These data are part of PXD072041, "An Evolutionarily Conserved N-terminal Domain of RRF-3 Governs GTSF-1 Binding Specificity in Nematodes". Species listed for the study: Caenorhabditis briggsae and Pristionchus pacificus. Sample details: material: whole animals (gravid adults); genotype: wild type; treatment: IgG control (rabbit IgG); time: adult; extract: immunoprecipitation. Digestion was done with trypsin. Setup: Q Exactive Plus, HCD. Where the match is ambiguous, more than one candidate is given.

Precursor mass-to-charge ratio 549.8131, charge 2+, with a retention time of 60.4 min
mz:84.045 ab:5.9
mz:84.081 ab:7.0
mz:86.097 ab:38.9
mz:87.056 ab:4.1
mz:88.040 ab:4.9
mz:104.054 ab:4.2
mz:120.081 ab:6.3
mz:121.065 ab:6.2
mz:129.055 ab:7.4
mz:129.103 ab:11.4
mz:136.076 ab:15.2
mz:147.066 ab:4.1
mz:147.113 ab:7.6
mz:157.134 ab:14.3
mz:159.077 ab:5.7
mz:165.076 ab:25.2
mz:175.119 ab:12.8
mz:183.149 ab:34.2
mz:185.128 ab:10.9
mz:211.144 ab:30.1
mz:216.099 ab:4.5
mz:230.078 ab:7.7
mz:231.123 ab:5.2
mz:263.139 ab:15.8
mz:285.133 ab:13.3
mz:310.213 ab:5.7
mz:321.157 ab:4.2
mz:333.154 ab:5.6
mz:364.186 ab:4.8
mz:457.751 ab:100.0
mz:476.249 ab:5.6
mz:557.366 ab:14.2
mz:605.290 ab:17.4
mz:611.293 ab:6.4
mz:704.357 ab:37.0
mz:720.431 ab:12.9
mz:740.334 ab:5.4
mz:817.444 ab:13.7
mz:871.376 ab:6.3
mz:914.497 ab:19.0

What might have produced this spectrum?
LAPLVEEATR
Estimated confidence: 0.99
Competing matches: none in contention

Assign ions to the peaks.
457.75 = y8++, 86.10 = imm(L/I), 704.36 = y6, 183.15 = internal PL-CO, 211.14 = internal PL, 914.50 = y8, 605.29 = y5, 157.13 = a2, 817.44 = y7, 175.12 = y1, 185.13 = b2, 84.05 = imm(E-H2O), 310.21 = internal PLV, 476.25 = y4

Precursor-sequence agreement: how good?
Error in ppm: +3.2 (calculated m/z 549.8113).

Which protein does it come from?
Anc-1 (WBGene00104091, A0A2A6BUU7, Pristionchus pacificus), residues 3859 to 3868.

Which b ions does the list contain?
b2.

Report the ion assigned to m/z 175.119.
m/z 175.119, ion y1, the last residue (R), charge 1+.